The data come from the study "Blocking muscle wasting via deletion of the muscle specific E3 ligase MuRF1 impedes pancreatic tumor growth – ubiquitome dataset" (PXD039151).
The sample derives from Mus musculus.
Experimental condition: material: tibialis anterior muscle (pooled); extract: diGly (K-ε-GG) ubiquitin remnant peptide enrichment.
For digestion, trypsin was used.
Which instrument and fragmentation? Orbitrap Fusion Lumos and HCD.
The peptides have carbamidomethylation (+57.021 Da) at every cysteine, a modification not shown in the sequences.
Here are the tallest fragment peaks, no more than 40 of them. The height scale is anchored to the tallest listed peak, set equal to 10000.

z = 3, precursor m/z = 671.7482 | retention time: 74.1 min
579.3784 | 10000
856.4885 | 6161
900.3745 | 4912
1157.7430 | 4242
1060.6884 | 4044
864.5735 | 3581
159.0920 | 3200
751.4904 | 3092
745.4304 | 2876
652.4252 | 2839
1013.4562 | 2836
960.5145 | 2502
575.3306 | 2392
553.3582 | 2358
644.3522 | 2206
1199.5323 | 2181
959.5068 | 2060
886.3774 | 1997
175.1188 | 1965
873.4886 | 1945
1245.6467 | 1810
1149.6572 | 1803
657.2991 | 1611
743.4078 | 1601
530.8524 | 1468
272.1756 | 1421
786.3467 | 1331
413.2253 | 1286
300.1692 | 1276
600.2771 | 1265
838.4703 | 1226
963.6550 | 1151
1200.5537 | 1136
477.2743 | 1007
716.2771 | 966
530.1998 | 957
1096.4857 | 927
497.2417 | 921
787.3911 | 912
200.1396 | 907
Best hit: KLDLWSLPPVLVVHLKR
Conf.: high
Other candidates: nothing close
Modifications: none; Elemental formula: C97H161N25O21; Precursor mass error: -3.5 ppm; Protein match: Ubiquitin carboxyl-terminal hydrolase 15 (Usp15, Q8R5H1); Position in protein: 821-837; Precursor neutral mass: 2012.223 Da
Annotated peaks: y1 (175.1188); y4 (553.3582); y5 (652.4252); y6 (751.4904); y7 (864.5735); y8 (963.6550); y9 (1060.6884); y9^2 (530.8524); y10 (1157.7430); y10^2 (579.3784); b6 (743.4078); b7 (856.4885); b8^2 (477.2743); b10 (1149.6572); b10^2 (575.3306); y3-NH3^2 (200.1396); b7-H2O (838.4703); int(LW-CO) (272.1756); int(LW) (300.1692); immonium W (159.0920)